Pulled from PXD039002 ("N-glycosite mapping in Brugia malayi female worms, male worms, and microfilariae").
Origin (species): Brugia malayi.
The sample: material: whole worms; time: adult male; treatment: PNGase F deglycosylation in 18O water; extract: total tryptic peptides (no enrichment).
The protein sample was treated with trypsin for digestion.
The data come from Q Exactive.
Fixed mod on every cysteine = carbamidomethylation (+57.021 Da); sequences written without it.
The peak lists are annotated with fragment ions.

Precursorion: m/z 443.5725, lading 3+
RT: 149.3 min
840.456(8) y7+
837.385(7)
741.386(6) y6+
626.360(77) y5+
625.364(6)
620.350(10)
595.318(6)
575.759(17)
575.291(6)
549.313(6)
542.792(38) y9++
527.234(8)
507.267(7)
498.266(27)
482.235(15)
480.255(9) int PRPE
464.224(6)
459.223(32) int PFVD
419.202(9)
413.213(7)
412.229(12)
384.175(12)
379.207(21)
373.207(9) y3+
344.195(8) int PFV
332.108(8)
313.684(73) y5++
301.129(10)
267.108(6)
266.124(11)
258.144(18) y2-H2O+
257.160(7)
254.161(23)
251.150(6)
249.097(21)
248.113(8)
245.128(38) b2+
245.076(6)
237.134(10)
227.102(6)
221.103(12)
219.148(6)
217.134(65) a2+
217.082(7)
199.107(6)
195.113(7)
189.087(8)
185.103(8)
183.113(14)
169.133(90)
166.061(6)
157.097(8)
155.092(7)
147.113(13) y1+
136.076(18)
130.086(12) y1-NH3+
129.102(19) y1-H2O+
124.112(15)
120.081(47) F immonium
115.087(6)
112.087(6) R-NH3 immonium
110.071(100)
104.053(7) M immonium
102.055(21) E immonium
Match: LMPFVDPRPEK - very high
Modified residues: none
Molecular formula: C61H97N15O16S
Precursor error: -0.1 ppm
Matched intensity: 45%
Bond coverage: 6 of 10
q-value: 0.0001
Observed mass: 1327.696 Da
Residues whose order the peaks leave open: L1-M2, P3-F4, P7-R8, P9-E10
Likely also present: LQHLGAPSENFYHQK (4+), giving b3+ 379.207, y3+ 412.229, b5+ 549.313, y4+ 575.291, b6+ 620.350